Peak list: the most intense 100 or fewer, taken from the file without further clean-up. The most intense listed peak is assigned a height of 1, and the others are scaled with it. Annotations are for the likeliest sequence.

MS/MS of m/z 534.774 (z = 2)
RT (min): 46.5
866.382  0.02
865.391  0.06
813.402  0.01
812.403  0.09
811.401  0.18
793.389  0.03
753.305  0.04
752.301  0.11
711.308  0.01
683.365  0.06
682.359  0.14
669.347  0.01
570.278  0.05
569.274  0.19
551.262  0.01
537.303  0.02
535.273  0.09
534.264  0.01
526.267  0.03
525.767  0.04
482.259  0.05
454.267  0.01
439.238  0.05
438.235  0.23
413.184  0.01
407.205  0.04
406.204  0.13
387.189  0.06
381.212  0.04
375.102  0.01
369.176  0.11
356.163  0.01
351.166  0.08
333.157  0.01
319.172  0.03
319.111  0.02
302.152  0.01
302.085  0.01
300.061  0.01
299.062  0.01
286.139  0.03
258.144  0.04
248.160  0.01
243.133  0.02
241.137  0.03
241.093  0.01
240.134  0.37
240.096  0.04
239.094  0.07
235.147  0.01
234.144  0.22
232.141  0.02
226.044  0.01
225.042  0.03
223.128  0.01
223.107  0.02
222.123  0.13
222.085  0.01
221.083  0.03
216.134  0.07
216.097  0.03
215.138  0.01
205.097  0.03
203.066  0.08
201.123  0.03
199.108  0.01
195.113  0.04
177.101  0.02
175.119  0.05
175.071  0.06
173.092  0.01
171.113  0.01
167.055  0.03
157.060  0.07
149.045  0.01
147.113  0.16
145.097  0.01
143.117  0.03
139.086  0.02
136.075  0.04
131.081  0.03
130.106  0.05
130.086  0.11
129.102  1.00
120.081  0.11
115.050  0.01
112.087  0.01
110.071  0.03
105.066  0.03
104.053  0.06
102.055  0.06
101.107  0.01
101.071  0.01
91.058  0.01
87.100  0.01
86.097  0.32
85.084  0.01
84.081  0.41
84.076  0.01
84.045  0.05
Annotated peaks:
Imm-E-H2O: 84.045
Imm-K-NH3: 84.081
Imm-K-NH3 isotope: 85.084
Imm-L/I: 86.097
Imm-L/I isotope: 87.100
Imm-K: 101.107
a1+: 102.055
Imm-M: 104.053
Imm-F: 120.081
y1-H2O+: 129.102
y1-NH3+: 130.086
y1-H2O+ isotope: 130.106
y1+: 147.113
internal-GF-CO: 177.101
internal-GF: 205.097
internal-EL-CO: 215.138
y2-H2O+: 216.134
y2+: 234.144
y2+ isotope: 235.147
b2-H2O+: 240.134
b2-H2O+ isotope: 241.137
internal-EL: 243.133
b2+: 258.144
internal-LMG: 302.152
b3-H2O+: 369.176
y3+: 381.212
b3+: 387.189
y7++: 406.204
y4+: 438.235
y4+ isotope: 439.238
b4-H2O+: 482.259
p-H2O++: 525.767
p-H2O++ isotope: 526.267
y5-H2O+: 551.262
y5+: 569.274
y5+ isotope: 570.278
y6+: 682.359
y6+ isotope: 683.365
y7-H2O+: 793.389
y7+: 811.401
y7+ isotope: 812.403
y7+ 2nd isotope: 813.402
Rank 1: EKELMGFSK (99%)
Mods: none | Chemical formula: C47H77N11O15S | Matched intensity: 73% | Bond coverage: 7 of 8 | Protein: Structural maintenance of chromosomes protein 4 (SMC4, Q9NTJ3) | Position in protein: 482-490 | Protein's organism: Homo sapiens | Observed mass: 1067.533 Da

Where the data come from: The sample analysed here came from Homo sapiens. Proteins were cut into peptides with trypsin. Fragment ions were generated by HCD.